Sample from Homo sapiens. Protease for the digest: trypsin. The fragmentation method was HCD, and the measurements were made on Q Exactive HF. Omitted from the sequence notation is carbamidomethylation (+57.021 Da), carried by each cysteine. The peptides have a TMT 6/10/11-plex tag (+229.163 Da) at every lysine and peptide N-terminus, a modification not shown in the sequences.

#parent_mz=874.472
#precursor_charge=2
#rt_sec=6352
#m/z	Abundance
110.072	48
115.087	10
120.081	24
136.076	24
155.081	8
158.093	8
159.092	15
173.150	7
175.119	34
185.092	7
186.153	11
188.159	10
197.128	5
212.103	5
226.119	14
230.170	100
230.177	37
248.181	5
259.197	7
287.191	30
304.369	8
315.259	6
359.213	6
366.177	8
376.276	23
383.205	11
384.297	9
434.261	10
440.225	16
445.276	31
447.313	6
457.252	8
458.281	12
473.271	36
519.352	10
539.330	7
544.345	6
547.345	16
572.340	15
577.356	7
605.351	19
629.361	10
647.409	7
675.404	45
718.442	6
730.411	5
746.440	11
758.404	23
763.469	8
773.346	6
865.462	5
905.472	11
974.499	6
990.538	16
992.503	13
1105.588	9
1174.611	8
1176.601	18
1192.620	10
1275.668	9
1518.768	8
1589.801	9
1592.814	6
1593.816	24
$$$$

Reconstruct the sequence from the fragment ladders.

The precursor m/z of 874.472 at charge 2+ translates to a neutral mass of 1746.929 Da.

y ions, from the C-terminus, starting at water plus a proton (19.018):
y1 175.119: +156.101 = R
y? 457.252: +282.133 = a gap of unknown composition
y? 990.538: +533.286 = a gap of unknown composition
y? 1176.601: +186.063 = a gap, perhaps W, or A + D, or E + G
y? 1275.668: +99.067 = V
Gap between the last y ion and the whole peptide (MH+): 472.27 = a gap, perhaps G + W, after taking off the terminal +229.16

Start at 1.007 (a proton) and follow the b series from the N-terminus:
b1 287.191: +286.184 = G with the terminal +229.16
b2 473.271: +186.080 = W
b3 572.340: +99.069 = V
b4 629.361: +57.021 = G
b5 758.404: +129.043 = E
b6 905.472: +147.068 = F
b7 992.503: +87.031 = S
b8 1105.588: +113.085 = L/I
b9 1192.620: +87.032 = S

The complement of y 457.252 lies 99.07 from b 1192.620: V

So far the sequence reads GWVGEFSLSV<gap 282.133>R, with masses in place of the unread parts. Each L may be isoleucine.

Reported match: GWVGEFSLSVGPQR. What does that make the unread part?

- GPQ: calculated 282.133, observed 282.133
Its calculated mass is 1746.926 Da, and the precursor gives 1746.929.

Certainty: 99%
Fragment assignments: {"120.081": "imm. F", "158.093": "y1-NH3", "159.092": "imm. W", "175.119": "y1", "230.170": "whole tag", "259.197": "a1", "287.191": "b1", "383.205": "y3-NH3", "440.225": "y4-NH3", "445.276": "a2", "457.252": "y4", "473.271": "b2", "544.345": "a3", "572.340": "b3", "629.361": "b4", "730.411": "a5", "758.404": "b5", "865.462": "parent-H2O++", "905.472": "b6", "974.499": "b7-H2O", "990.538": "y9", "992.503": "b7", "1105.588": "b8", "1174.611": "b9-H2O", "1176.601": "y11", "1192.620": "b9", "1275.668": "y12"}